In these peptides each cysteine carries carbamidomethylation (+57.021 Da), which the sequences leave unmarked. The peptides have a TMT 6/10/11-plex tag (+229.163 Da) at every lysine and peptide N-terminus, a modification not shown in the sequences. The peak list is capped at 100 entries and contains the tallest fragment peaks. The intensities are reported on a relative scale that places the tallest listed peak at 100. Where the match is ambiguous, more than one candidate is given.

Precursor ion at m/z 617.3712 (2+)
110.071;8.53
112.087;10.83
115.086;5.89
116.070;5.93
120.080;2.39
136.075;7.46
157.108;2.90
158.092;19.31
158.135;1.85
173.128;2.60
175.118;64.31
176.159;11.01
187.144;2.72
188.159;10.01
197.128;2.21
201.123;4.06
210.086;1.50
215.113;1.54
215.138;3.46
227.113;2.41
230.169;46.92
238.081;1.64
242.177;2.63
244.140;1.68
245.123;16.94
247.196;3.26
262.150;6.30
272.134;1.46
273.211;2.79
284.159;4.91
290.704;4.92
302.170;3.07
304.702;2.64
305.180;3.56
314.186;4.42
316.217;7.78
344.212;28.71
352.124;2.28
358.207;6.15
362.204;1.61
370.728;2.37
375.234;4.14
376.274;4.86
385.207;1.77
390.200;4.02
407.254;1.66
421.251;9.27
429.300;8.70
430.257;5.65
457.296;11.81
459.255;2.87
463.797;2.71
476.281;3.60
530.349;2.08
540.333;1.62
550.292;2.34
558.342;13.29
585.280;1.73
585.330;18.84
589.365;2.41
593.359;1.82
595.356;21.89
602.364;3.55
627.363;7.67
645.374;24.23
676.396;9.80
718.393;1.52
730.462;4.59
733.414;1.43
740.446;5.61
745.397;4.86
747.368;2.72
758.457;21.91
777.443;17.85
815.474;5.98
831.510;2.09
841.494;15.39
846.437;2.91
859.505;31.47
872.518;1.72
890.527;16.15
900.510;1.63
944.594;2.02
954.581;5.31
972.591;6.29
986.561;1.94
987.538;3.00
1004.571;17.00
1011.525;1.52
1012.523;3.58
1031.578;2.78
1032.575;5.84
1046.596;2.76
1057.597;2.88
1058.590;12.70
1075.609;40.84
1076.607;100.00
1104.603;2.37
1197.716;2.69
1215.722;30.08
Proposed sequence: NLTSLTLSR (prob. 99%)
Mods: only the fixed ones; Error: -1.0 ppm; Protein match: Leucine-rich repeat protein soc-2 homolog (v1g189306, A7SFP1); Residues: 318-326; Protein's organism: Nematostella vectensis; Order taken from the database: none
Identified fragments: 175.12 y1 | 262.15 y2 | 375.23 y3 | 476.28 y4 | 589.37 y5 | 676.40 y6 | 777.44 y7 | 890.53 y8 | 344.21 b1 | 457.30 b2 | 558.34 b3 | 645.37 b4 | 758.46 b5 | 859.51 b6 | 972.59 b7 | 157.11 y1-H2O | 158.09 y1-NH3 | 244.14 y2-H2O | 245.12 y2-NH3 | 358.21 y3-NH3 | 459.26 y4-NH3 | 872.52 y8-H2O | 540.33 b3-H2O | 627.36 b4-H2O | 740.45 b5-H2O | 841.49 b6-H2O | 954.58 b7-H2O | 316.22 a1 | 429.30 a2 | 530.35 a3 | 730.46 a5 | 831.51 a6 | 944.59 a7 | 173.13 internal SL-CO | 187.14 internal LT-CO | 197.13 internal LT-H2O | 201.12 internal SL | 215.14 internal LT | 284.16 internal LTS-H2O | 302.17 internal LTS | 112.09 imm(R-NH3) | 230.17 tag ion

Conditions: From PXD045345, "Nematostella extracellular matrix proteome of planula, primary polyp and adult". The material is from Nematostella vectensis. Proteins were cut into peptides with trypsin. Instrument = Q Exactive.